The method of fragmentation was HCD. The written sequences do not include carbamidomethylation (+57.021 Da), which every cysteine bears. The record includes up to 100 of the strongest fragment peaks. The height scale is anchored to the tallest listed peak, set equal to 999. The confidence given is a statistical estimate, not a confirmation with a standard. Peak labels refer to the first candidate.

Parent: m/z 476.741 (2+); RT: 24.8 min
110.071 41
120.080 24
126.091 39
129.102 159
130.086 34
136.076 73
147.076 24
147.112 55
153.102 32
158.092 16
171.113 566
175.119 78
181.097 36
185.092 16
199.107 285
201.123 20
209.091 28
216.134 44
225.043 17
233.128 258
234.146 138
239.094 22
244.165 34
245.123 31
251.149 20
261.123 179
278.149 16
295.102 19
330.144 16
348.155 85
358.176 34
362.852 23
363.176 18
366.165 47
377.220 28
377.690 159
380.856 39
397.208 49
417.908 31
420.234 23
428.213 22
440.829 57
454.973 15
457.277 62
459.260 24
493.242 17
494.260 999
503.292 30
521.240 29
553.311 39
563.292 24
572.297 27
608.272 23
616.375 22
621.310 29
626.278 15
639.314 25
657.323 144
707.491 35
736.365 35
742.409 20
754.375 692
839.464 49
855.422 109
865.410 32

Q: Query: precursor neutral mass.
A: With 1.00728 as the proton mass, (m/z − 1.00728) × 2 = 951.467 Da.

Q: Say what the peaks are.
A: 129.102 y1-H2O, 130.086 y1-NH3, 136.076 immonium Y, 147.112 y1, 171.113 a2, 181.097 b2-H2O, 199.107 b2, 216.134 y2-H2O, 233.128 internal PY-CO, 234.146 y2, 261.123 internal PY, 278.149 b3-H2O, 330.144 internal PYS-H2O, 348.155 internal PYS, 358.176 internal PYP, 377.690 y6++, 397.208 y3, 428.213 y7++, 494.260 y4, 521.240 internal PYPY, 608.272 internal PYPYS, 639.314 y5-H2O, 657.323 y5, 736.365 y6-H2O, 754.375 y6, 855.422 y7

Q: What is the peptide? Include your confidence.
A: PTPYPYSK
Match probability: 99%

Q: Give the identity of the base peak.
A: Assignment for m/z 494.260: y4, i.e. the last 4 residues (PYSK), charge 1+.

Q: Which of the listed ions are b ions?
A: b2.

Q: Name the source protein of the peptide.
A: 3 beta-hydroxysteroid dehydrogenase/Delta 5-->4-isomerase type 2 (HSD3B2, P26439), residues 151 to 158.

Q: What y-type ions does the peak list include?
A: y1, y2, y3, y4, y5, y6 and y7.